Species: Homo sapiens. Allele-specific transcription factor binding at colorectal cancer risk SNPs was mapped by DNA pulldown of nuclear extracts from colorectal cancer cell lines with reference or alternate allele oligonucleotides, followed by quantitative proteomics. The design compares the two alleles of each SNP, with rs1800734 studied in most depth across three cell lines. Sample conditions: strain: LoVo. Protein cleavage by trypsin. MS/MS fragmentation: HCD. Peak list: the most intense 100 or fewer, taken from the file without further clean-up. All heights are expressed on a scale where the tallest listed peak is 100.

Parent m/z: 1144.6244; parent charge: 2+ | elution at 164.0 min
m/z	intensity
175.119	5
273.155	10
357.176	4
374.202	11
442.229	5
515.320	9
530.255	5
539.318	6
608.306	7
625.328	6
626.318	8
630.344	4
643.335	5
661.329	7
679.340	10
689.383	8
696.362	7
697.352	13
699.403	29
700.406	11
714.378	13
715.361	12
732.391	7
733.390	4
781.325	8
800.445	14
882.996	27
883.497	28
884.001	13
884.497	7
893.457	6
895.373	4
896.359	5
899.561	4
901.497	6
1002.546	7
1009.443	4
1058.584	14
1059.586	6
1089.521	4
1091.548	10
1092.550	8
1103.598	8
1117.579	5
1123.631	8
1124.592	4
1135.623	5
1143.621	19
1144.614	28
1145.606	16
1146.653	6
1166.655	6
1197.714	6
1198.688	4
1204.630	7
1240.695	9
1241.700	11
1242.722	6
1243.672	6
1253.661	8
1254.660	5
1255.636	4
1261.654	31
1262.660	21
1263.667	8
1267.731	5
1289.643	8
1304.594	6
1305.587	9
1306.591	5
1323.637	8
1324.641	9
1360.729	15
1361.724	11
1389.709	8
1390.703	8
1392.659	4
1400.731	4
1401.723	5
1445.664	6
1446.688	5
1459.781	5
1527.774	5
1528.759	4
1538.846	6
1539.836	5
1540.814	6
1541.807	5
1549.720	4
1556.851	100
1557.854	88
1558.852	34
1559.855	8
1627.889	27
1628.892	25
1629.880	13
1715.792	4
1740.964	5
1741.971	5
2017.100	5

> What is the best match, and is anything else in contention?
[Carbamyl]-TKTSSLAPVVGTTTTTPSPSAIK
Assignment confidence: confident, 99%

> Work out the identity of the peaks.
273.16 b2 | 357.18 b3-NH3 | 374.20 b3 | 515.32 y5 | 530.26 b5-H2O | 643.34 b6-H2O | 699.40 y7 | 700.41 y7 isotope | 714.38 b7-H2O | 715.36 b7-NH3 | 732.39 b7 | 733.39 b7 isotope | 800.45 y8 | 901.50 y9 | 1002.55 y10 | 1103.60 y11 | 1135.62 precursor-H2O^2 | 1144.61 precursor^2 | 1204.63 y12 | 1243.67 y13-H2O | 1261.65 y13 | 1262.66 y13 isotope | 1263.67 y13 2nd isotope | 1360.73 y14 | 1361.72 y14 isotope | 1459.78 y15 | 1538.85 y16-H2O | 1556.85 y16 | 1557.85 y16 isotope | 1558.85 y16 2nd isotope | 1559.86 y16 3rd isotope | 1627.89 y17 | 1628.89 y17 isotope | 1740.96 y18 | 1741.97 y18 isotope

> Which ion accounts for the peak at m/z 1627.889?
m/z 1627.889 = y17; the last 17 residues (APVVGTTTTTPSPSAIK), charge 1+.

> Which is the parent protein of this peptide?
Proline-rich protein PRCC (PRCC, Q92733), residues 224 to 246.

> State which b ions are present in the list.
b2, b3 and b7.